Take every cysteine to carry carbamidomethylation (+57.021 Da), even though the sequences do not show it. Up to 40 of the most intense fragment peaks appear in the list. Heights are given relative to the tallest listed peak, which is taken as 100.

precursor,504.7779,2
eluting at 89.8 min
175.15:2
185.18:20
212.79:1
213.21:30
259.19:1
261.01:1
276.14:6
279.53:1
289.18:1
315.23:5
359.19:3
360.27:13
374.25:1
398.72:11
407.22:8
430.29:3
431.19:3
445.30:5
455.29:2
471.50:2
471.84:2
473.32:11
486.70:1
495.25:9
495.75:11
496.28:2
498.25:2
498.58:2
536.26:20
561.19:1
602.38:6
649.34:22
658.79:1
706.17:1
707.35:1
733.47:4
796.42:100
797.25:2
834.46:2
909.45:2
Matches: {"VLFLEMTR": 0.99}
Mods: none
Theoretical neutral mass: 1007.5474 Da
Matched intensity: 85%
From protein: NADH-quinone oxidoreductase subunit D domain-containing protein (AB1Y20_019179, A0AB34JTI2)
Taxon: Prymnesium parvum
Precursor neutral mass: 1007.541 Da
Order taken from the database: V1-L2
Annotated peaks: 796.42 y6 | 213.21 b2 | 649.34 y5 | 536.26 y4 | 185.18 a2 | 360.27 b3 | 398.72 y6^2 | 495.75 parent-H2O^2 | 473.32 b4 | 407.22 y3 | 602.38 b5 | 276.14 y2 | 445.30 a4 | 733.47 b6 | 175.15 y1 | 834.46 b7 | 797.25 y6+i

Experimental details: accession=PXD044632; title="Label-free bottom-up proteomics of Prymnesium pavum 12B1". The sample under study is from Prymnesium parvum. Sample conditions: strain: 12B1; material: lyophilized cell pellet; extract: tryptic peptides (urea/SDS lysate). Proteins were cut into peptides with trypsin. Tandem mass spectra were obtained on Orbitrap Fusion by means of CID fragmentation. Fragment masses are of low resolution, good to about 0.5 m/z.